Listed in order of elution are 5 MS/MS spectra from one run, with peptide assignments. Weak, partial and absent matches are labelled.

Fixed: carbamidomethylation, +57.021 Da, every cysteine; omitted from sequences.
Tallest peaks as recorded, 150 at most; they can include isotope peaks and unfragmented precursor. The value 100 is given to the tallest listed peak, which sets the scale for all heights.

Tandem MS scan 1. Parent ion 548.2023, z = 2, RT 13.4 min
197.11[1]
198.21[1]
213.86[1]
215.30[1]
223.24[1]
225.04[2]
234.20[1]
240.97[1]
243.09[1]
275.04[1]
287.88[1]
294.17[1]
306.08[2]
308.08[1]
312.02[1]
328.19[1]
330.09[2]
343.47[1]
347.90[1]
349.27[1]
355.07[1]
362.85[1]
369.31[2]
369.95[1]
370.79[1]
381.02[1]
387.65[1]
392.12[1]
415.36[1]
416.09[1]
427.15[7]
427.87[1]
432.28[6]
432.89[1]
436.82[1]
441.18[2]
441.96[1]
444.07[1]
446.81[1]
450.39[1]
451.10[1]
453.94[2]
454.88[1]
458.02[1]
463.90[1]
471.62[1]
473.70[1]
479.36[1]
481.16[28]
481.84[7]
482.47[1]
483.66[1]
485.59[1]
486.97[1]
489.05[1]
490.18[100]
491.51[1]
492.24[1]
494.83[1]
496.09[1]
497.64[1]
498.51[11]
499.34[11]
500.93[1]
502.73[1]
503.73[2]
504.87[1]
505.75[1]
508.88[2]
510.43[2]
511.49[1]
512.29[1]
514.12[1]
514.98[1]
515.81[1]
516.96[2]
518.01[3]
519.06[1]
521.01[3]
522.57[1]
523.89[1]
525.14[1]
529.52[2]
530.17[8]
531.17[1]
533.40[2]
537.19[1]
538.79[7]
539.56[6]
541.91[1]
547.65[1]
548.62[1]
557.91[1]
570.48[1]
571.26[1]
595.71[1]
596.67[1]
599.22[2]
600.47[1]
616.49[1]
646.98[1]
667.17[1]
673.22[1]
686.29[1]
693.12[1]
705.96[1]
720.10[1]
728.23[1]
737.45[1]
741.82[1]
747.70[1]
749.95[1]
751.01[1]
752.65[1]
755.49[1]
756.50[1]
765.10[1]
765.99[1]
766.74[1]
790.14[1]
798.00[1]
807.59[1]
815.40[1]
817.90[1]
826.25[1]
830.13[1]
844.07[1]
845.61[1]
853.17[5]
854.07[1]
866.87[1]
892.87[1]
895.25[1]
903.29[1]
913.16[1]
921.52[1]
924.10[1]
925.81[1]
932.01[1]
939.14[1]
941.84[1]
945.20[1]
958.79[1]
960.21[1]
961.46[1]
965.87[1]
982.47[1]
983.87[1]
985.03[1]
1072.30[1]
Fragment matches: 432.28 [y4]; 599.22 [y5 +S(ph)]; 853.17 [y7 +S(ph)S]; 427.15 [y7(2+)]; 499.34 [p-H3PO4(2+)]; 854.07 [y7+i]
Top candidate: EIS(ph)SS(ph)PTSK 50% or EISS(ph)S(ph)PTSK 30% or EIS(ph)S(ph)SPTSK 5% or something else 15%
Source protein: Serine/arginine repetitive matrix protein 2 (Srrm2, Q8BTI8) | Protein's organism: Mus musculus

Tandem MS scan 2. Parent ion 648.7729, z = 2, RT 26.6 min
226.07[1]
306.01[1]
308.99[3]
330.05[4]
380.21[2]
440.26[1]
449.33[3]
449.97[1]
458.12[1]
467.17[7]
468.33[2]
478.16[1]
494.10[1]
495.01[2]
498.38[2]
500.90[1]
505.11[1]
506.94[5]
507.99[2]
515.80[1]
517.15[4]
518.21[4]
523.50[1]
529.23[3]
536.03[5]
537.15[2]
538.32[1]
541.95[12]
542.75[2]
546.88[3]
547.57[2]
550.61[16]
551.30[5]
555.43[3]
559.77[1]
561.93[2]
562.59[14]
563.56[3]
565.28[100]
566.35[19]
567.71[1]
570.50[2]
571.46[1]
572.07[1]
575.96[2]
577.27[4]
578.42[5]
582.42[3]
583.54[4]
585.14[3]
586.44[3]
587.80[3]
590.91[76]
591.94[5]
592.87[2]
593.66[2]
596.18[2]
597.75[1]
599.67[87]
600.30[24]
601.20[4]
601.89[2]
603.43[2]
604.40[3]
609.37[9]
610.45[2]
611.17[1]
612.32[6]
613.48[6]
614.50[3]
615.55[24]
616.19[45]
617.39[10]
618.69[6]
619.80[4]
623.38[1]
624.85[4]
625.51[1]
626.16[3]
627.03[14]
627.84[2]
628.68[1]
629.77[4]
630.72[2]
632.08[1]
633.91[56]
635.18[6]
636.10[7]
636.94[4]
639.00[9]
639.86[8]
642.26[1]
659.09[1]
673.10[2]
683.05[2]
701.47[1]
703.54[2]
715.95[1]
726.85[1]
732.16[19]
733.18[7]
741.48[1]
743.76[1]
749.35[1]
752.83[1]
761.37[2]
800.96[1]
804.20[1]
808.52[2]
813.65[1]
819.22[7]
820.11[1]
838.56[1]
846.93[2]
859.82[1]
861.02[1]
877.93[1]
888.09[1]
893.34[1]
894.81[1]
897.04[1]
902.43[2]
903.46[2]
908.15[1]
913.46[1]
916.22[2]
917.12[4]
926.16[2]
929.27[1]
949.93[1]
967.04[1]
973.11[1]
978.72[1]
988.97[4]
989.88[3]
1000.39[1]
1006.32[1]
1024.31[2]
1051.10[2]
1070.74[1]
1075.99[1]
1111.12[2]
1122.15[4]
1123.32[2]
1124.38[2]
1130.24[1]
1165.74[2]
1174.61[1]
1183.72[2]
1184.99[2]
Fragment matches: 565.28 [y5]; 819.22 [y7 +SS(ph)]; 902.43 [y8-H3PO4]; 467.17 [b5-H3PO4]; 1024.31 [b10-H3PO4]; 732.16 [b6 or y6]; 599.67 [p-H3PO4(2+)]; 566.35 [y5+i]; 820.11 [y7+i]; 903.46 [y8-H3PO4+i]
Top candidate: APQT(ph)SS(ph)PPPVR 70% or APQT(ph)S(ph)SPPPVR 20% or APQTS(ph)S(ph)PPPVR 10%
Source protein: Serine/arginine repetitive matrix protein 1 (Srrm1, Q52KI8) | Protein's organism: Mus musculus

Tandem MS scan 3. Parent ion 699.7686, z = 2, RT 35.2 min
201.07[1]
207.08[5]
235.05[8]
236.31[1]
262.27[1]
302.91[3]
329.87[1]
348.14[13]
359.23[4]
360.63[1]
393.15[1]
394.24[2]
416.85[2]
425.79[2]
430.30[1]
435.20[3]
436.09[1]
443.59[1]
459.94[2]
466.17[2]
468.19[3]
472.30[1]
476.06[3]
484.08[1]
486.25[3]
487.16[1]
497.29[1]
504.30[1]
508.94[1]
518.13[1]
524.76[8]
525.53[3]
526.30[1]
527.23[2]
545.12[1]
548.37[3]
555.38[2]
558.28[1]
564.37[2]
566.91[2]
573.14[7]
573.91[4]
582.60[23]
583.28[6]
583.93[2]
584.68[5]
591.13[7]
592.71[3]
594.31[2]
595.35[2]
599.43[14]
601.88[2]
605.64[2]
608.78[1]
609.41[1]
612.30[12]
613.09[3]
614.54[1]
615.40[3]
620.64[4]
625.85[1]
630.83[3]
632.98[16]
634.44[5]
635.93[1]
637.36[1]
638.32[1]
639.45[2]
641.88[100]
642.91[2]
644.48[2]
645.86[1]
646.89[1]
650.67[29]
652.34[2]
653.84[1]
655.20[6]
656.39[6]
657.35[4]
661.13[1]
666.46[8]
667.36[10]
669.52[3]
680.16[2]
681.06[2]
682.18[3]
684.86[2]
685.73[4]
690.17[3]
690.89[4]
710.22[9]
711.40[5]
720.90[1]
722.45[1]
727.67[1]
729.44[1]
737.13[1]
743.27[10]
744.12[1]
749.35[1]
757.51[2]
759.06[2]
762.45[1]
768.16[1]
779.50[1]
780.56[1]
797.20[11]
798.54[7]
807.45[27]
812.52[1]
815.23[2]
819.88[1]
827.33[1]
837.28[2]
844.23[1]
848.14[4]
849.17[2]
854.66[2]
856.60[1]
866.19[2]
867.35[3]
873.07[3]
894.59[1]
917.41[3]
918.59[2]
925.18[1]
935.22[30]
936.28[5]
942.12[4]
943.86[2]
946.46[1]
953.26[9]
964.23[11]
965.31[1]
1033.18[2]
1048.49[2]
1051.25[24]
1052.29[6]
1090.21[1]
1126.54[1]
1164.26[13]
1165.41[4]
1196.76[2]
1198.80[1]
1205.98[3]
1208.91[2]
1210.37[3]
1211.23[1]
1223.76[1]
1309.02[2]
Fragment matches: 359.23 [y3 +PSR]; 710.22 [y6 +PSS(ph)]; 797.20 [y7 +S]; 964.23 [y8 +S(ph)]; 1051.25 [y9 +S]; 1164.26 [y10 +I]; 582.60 [y10(2+)]; 235.05 [b2 +SF]; 348.14 [b3 +I]; 435.20 [b4 +S]; 612.30 [y6-H3PO4]; 866.19 [y8-H3PO4]; 953.26 [y9-H3PO4]; 591.13 [b6-H3PO4]; 207.08 [a2]; 650.67 [p-H3PO4(2+)]; 436.09 [b4+i]; 711.40 [y6+i]; 965.31 [y8+i]; 1052.29 [y9+i]; 1165.41 [y10+i]
Top candidate: SFISS(ph)SPSS(ph)PSR 70% or SFISSS(ph)PSS(ph)PSR 20% or SFISS(ph)SPS(ph)SPSR 5%
Source protein: Sorbin and SH3 domain-containing protein 2 (Sorbs2, Q3UTJ2) | Protein's organism: Mus musculus

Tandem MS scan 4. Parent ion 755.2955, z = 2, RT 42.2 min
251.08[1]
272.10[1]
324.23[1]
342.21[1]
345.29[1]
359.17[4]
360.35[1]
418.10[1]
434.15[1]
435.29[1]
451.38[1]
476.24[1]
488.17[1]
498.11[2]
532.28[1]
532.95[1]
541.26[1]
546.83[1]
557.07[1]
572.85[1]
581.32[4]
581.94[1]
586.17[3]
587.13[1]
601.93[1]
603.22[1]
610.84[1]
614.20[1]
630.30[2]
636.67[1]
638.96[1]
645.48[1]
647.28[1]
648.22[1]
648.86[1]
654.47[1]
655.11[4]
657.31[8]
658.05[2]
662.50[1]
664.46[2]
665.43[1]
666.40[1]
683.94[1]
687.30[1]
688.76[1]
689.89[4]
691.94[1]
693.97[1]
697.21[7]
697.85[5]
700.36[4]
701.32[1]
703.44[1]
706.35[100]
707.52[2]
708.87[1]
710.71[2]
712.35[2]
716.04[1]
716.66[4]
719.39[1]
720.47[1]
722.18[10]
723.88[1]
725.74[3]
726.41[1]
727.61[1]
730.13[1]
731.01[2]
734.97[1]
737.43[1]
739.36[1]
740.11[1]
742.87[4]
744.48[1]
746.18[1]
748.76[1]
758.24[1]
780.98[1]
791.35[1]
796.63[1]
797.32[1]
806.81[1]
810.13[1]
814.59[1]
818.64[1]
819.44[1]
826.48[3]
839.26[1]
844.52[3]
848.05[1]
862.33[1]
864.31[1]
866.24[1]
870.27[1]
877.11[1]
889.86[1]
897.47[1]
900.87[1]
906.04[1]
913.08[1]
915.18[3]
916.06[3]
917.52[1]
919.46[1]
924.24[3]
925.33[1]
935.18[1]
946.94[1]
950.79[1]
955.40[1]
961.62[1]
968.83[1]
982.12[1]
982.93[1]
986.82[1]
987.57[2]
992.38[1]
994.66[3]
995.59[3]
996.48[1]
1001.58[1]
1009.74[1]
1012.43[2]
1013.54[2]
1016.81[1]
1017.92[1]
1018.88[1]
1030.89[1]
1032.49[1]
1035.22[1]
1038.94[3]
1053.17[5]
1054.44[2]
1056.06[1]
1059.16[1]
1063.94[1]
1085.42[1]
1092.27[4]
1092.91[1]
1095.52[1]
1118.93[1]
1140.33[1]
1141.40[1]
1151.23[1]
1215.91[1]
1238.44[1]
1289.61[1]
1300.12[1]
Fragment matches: 359.17 [y3 +SPR]; 700.36 [y6 +PPF]; 924.24 [y8 +S(ph)G]; 1092.27 [y10 +PA]; 630.30 [y11(2+) +S(ph)]; 586.17 [b5]; 826.48 [y8-H3PO4]; 994.66 [y10-H3PO4]; 581.32 [y11-H3PO4(2+)]; 655.11 [b6-H3PO4]; 1053.17 [b10-H3PO4]; 706.35 [p-H3PO4(2+)]; 360.35 [y3+i]; 587.13 [b5+i]; 701.32 [y6+i]; 925.33 [y8+i]
Top candidate: SYS(ph)PAS(ph)GPPFSPR 95%
Modified residues: phosphorylation on S3 and phosphorylation on S6 | Explained intensity: 47% | Bonds covered: 5 of 12 | Source protein: Synaptonemal complex protein 2 (Sycp2, Q9CUU3) | Protein's organism: Mus musculus

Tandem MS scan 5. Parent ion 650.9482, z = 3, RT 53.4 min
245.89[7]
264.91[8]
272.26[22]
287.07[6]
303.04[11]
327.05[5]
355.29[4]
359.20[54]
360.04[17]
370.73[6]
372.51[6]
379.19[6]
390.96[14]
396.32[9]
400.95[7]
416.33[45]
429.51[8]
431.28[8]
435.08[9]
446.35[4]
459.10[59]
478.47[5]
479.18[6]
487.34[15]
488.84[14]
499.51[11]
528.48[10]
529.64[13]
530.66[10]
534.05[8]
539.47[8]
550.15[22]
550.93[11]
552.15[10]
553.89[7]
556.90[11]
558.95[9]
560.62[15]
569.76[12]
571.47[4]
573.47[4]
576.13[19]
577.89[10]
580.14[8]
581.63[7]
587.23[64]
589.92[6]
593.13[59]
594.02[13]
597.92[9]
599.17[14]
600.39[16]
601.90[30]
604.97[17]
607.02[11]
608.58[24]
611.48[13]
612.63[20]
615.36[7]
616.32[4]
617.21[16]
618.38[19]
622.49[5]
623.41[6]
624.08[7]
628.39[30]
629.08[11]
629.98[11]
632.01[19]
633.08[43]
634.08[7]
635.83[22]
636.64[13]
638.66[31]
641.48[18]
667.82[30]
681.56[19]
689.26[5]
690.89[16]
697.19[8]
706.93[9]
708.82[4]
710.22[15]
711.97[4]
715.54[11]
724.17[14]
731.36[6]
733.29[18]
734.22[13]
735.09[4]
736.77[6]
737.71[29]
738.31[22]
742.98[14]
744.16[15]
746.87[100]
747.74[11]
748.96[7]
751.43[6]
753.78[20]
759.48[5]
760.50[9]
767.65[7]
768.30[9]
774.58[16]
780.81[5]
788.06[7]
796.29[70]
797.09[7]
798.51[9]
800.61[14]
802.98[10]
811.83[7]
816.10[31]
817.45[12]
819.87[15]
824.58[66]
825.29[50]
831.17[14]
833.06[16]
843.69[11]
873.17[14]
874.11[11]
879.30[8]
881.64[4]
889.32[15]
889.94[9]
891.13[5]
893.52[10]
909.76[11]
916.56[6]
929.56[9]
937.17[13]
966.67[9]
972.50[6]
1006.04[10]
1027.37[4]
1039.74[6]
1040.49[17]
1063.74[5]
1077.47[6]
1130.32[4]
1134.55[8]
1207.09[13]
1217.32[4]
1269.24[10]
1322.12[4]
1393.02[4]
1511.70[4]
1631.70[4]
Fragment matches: 272.26 [y2 +PR]; 359.20 [y3 +S]; 416.33 [y4 +G]; 487.34 [y5 +A]; 746.87 [y15(2+)]; 796.29 [y16(2+) +V]; 824.58 [y17(2+) +G]; 303.04 [b2 +(ac)-ME]; 459.10 [b4 +GV]; 768.30 [b15(2+)]; 816.10 [y17-H2O(2+)]; 889.32 [y18(2+) or b18(2+)]
Top candidate: (ac)-MEGVDCSMALADAAAGSPR 99%
Modified residues: acetylation on the N-terminus | Explained intensity: 23% | Bonds covered: 7 of 18 | Source protein: Tubulin-specific chaperone C (Tbcc, Q8VCN9) | Protein's organism: Mus musculus

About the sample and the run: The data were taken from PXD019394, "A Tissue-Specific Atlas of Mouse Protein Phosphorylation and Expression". Species: Mus musculus. Sample details: run type: fraction series; material: testis; extract: phosphopeptides, SCX-IMAC enrichment; fraction: 2. Digestion was done with trypsin. These are CID spectra acquired on LTQ Orbitrap. Low-resolution MS/MS; allow 0.5 m/z on fragment masses.